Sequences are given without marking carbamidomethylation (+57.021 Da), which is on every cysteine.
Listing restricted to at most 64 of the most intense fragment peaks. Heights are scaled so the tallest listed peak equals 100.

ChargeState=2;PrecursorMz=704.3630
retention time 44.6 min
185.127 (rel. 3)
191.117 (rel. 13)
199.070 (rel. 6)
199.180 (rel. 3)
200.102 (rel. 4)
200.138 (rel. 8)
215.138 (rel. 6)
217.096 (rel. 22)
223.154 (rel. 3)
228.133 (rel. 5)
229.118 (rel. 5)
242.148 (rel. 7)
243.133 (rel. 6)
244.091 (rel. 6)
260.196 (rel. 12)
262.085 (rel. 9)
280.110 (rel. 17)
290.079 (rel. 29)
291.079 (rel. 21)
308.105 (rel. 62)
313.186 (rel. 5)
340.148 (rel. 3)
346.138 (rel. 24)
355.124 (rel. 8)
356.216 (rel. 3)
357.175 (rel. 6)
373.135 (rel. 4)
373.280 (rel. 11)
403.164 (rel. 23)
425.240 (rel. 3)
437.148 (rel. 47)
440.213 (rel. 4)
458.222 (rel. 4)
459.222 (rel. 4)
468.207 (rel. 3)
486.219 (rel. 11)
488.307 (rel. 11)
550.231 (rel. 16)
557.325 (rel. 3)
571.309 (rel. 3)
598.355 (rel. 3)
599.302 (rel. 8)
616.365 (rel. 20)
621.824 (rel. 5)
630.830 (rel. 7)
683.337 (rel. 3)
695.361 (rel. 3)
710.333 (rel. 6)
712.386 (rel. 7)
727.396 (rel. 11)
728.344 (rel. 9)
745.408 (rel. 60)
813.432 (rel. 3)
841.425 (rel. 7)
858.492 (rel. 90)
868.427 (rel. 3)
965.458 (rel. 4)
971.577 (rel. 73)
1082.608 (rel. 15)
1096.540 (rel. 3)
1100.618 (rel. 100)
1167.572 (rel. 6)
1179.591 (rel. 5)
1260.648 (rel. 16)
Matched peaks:
internal-EL-28: 215.138
internal-DL: 229.118
internal-EL: 243.133
internal-QD: 244.091
y2: 260.196
internal-CE-28: 262.085
a2: 280.110
internal-CE: 290.079
b2: 308.105
internal-EQD-18: 355.124
internal-ELL: 356.216
internal-QDL: 357.175
internal-EQD: 373.135
y3: 373.280
internal-CEL: 403.164
b3: 437.148
internal-LEQD: 486.219
y4: 488.307
b4: 550.231
y5-18: 598.355
y5: 616.365
y10-18^2+: 621.824
y10^2+: 630.830
parent-18^2+: 695.361
y6-18: 727.396
y6: 745.408
y7: 858.492
y8: 971.577
y9-18: 1082.608
y9: 1100.618
y10: 1260.648
First choice: FCELLEQDLLK (0.99)
Chemical formula: C63H102N14O20S
Cleavages seen: 9 of 10
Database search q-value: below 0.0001
Protein match: Putative exocyst complex component sec10 protein (CTHT_0059750, G0SEU6)
Residues: 248-258
Species: Chaetomium thermophilum
Measured neutral mass: 1406.711 Da
Stretches of unproven order: L10-K11

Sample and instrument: The sample originates from Thermochaetoides thermophila. Sample conditions: material: purified mitochondrial complex I. The sample was digested using trypsin. Instrument used: Orbitrap Fusion Lumos. Fragmentation used: HCD.